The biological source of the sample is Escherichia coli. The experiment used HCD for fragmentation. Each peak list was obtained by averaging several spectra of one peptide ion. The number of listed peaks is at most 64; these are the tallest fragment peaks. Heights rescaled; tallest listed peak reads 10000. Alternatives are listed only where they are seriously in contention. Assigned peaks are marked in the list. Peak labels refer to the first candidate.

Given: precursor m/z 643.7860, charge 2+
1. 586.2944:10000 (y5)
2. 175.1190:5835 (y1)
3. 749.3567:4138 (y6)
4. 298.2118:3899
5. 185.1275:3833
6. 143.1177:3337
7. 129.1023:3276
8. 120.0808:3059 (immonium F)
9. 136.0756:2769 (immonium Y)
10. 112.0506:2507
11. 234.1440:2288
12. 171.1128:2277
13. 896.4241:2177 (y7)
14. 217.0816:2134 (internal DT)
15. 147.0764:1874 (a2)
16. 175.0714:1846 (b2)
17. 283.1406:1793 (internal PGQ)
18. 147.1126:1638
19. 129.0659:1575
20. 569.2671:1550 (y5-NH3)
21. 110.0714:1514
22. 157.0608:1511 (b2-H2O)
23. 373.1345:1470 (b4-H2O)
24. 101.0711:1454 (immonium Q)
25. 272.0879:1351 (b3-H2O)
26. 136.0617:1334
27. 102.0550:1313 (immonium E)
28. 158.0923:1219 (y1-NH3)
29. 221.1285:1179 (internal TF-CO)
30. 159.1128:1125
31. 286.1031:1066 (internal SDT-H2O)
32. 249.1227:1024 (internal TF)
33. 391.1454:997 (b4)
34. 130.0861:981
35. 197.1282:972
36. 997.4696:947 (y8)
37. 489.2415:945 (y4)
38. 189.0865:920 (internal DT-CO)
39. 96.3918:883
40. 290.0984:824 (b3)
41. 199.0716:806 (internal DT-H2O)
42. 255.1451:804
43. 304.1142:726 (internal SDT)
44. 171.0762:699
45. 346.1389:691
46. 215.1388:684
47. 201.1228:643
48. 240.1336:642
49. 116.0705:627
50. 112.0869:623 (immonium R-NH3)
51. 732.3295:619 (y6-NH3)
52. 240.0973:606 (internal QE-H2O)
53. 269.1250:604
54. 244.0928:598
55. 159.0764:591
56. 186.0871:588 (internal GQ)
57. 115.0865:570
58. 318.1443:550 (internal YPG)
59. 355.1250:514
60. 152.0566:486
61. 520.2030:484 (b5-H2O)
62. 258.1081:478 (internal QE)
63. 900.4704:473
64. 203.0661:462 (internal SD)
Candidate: SSDTFYPGQER
Probability: 0.99
Runners-up: nothing close
Modifications: none
Calculated monoisotopic mass: 1285.5575 Da
Explained intensity: 60%
Backbone bonds with an ion: 7 of 10
Protein match: Uridine phosphorylase (udp, P12758)
Protein positions: 158-168